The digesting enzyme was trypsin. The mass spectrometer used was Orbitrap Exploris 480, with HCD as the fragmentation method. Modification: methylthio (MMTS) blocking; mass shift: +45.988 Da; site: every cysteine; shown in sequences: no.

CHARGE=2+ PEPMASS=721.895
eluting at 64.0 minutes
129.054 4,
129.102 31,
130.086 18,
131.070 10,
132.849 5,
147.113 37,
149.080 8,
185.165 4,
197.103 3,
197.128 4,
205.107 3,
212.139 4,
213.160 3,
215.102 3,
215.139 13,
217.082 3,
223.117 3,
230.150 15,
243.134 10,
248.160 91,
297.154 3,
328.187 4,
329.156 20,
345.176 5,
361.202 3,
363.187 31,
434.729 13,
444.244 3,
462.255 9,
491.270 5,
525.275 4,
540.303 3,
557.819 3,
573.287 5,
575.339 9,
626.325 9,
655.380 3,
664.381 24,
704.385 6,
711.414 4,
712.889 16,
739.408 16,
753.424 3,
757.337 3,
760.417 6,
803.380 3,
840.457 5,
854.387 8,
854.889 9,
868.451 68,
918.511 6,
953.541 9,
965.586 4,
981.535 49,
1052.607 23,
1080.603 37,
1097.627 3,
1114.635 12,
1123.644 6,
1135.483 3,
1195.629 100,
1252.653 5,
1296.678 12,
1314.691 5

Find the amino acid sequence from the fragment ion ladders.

Precursor at m/z 721.895 and 2+, hence neutral mass 1441.775 Da.

Take water plus a proton (19.018) as the start and read the y series from the C-terminus:
y1 147.113: +128.095 = K
y2 248.160: +101.047 = T
y3 363.187: +115.027 = D
y4 462.255: +99.068 = V
y5 575.339: +113.084 = L/I
y6 704.385: +129.046 = E
y8 918.511: +214.126 = a gap consistent with L/I + T
y10 1114.635: +196.124 = a gap consistent with P + V
Between the last y ion and the whole peptide (MH+): 328.15 = a gap, not read here

b ions in order from the N-terminus, measured from a proton (1.007):
b(n) 329.156: +328.149 = a gap, not read here
b(n) 525.275: +196.119 = a gap consistent with P + V
b(n) 626.325: +101.050 = T
b(n) 739.408: +113.083 = L/I
b(n) 868.451: +129.043 = E
b(n) 981.535: +113.084 = L/I
b(n) 1080.603: +99.068 = V
b(n) 1195.629: +115.026 = D
b(n) 1296.678: +101.049 = T
End of the b ladder to MH+ - H2O: 128.09 = K

So far the sequence reads <328.149><196.119>TLELVDTK, with masses in place of the unread parts. Any L could be I.

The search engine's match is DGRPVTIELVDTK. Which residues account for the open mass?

328.149 = DGR (calculated 328.150)
196.119 = PV (calculated 196.121)
Peptide mass: 1441.778 Da (calculated).

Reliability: 99%
Annotation:
y1 +K	147.113
y2 +T	248.160
y3 +D	363.187
y4 +V	462.255
y5 +L	575.339
y6 +E	704.385
y8 +TI	918.511
y10 +PV	1114.635
y10++	557.819
y12++ +GR	664.381
b3 +DGR	329.156
b5 +PV	525.275
b6 +T	626.325
b7 +I	739.408
b8 +E	868.451
b8++	434.729
b9 +L	981.535
b9++	491.270
b10 +V	1080.603
b11 +D	1195.629
b12 +T	1296.678
y1-H2O	129.102
y1-NH3	130.086
y2-H2O	230.150
y3-H2O	345.176
y4-H2O	444.244
y12-H2O++	655.380
b7-H2O++	361.202
a7	711.414
a8	840.457
a9	953.541
a10	1052.607
p-H2O++	712.889
internal LV-CO	185.165
internal PV	197.128
internal LV	213.160
internal VD	215.102
internal TI	215.139
internal DT	217.082
internal IE	243.134
internal LVD	328.187
internal PVTIE	540.303